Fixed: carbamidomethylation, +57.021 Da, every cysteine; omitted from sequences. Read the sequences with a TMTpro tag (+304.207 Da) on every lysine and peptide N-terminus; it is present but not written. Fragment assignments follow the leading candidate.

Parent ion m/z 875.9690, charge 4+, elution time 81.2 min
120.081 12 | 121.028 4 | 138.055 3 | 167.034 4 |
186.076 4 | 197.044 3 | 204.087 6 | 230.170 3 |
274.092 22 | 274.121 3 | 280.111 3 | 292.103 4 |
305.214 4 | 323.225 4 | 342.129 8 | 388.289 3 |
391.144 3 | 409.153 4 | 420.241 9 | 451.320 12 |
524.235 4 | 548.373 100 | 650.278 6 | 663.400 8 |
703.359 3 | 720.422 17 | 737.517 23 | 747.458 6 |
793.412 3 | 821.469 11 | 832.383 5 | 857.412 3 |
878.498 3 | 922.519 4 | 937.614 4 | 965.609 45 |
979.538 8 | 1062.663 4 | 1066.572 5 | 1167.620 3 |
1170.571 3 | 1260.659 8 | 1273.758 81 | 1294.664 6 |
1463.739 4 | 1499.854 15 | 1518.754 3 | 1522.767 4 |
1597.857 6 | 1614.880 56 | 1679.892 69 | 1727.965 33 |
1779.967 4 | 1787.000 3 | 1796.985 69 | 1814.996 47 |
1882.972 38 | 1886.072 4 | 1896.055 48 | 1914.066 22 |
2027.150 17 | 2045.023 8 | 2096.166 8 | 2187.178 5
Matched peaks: 451.32 y1; 548.37 y2; 663.40 y3; 720.42 y4; 821.47 y5; 922.52 y6; 979.54 y7; 1066.57 y8; 1167.62 y9; 737.52 b1; 965.61 b3; 1062.66 b4; 1273.76 b6; 1499.85 b8; 1614.88 b9; 1727.97 b10; 1815.00 b11; 1914.07 b12; 2027.15 b13; 2187.18 b14; 1597.86 b9-NH3; 1796.99 b11-H2O; 1896.06 b12-H2O; 937.61 a3; 1787.00 a11; 1886.07 a12; 274.12 internal-IC; 342.13 internal-PED; 391.14 internal-CFT-H2O; 409.15 internal-CFT; 650.28 internal-PPNPED; 120.08 immonium F; 305.21 tag ion
Top candidate: KPMPPNPEDLSVICFTSGTTGDPK (very high, 99%)
Modified residues: only the fixed ones
Precursor mass error: -1.2 ppm
Bond coverage: 20 of 23
Source protein: Long-chain-fatty-acid--CoA ligase 5 (Acsl5, O88813)
Protein positions: 246-269
Taxon: Rattus norvegicus
Stretches of unproven order: P2-M3, P5-N6, P7-E8

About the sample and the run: Derived from Rattus norvegicus. Sample details: material: hippocampus; time: aged (70 weeks old at start); tmt mix: ethanol gavage and water gavage rats; fraction: 8. Proteins were subjected to digestion with trypsin. Data were collected on Q Exactive HF.